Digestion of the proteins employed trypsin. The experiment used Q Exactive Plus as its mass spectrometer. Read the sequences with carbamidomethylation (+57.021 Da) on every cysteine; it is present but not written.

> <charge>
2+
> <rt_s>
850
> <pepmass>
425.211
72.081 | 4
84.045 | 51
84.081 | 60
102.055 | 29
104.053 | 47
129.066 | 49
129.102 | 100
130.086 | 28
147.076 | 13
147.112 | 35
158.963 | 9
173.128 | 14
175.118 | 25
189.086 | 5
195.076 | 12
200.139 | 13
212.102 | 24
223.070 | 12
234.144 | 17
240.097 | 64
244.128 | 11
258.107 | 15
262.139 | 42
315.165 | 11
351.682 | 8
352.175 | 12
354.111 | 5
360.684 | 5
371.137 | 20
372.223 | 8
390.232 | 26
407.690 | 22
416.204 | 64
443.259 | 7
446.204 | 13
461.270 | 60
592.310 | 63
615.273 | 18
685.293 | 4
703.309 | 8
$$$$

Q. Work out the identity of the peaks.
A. imm(E-18) (84.05), imm(K-17) (84.08), a1 (102.06), imm(M) (104.05), y1-18 (129.10), y1-17 (130.09), y1 (147.11), internal AK (200.14), b2-18 (240.10), y2-18 (244.13), b2 (258.11), y2 (262.14), internal AKD (315.17), y6-18^2 (351.68), y6-17^2 (352.18), y6^2 (360.68), b3-18 (371.14), y3-18 (372.22), y3 (390.23), parent-18^2 (416.20), y4-18 (443.26), internal MAKD (446.20), y4 (461.27), y5 (592.31), b6-18 (685.29), b6 (703.31)

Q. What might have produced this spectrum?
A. EQMAKDK, almost certain, 99%

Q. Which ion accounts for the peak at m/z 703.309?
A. m/z 703.309 corresponds to b6, i.e. the first 6 residues (EQMAKD), charge 1+.

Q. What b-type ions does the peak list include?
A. b2 and b6.